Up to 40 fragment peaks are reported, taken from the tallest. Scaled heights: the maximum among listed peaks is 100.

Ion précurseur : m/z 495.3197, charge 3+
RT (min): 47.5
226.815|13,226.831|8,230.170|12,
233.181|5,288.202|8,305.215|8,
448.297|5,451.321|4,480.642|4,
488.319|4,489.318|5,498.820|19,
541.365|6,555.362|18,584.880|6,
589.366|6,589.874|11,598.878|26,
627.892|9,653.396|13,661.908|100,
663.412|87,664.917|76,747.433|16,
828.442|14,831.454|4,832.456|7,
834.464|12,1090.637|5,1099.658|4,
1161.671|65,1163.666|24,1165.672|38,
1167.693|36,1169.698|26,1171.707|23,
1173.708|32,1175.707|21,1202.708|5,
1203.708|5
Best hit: [TMTpro]-K[TMTpro]GTTLSIR (prob. 90%)
PTMs: a TMTpro tag on the N-terminus and a TMTpro tag on K1
Formula: C53[13C]14H120N14[15N]4O18
Calculated monoisotopic mass: 1482.9379 Da
Mass error: -0.4 ppm
Explained intensity: 16%
Bond coverage: 5 of 7
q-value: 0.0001
Neutral mass: 1482.937 Da
Peak labels: 288.202 y2, 488.319 y4, 589.366 y5, 747.433 y7, 448.297 b3^2+, 498.820 b4^2+, 555.362 b5^2+, 598.878 b6^2+, 589.874 b6-H2O^2+, 489.318 precursor-H2O^3+, 305.215 tag ion

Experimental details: Origin (species): Bdellovibrio bacteriovorus HD100. Sample conditions: strain: HD100 and K-12 MG1655; material: cell pellet; genotype: wild type; medium: Ca/HEPES buffer. Digested with trypsin. Instrument used: Orbitrap Fusion Lumos.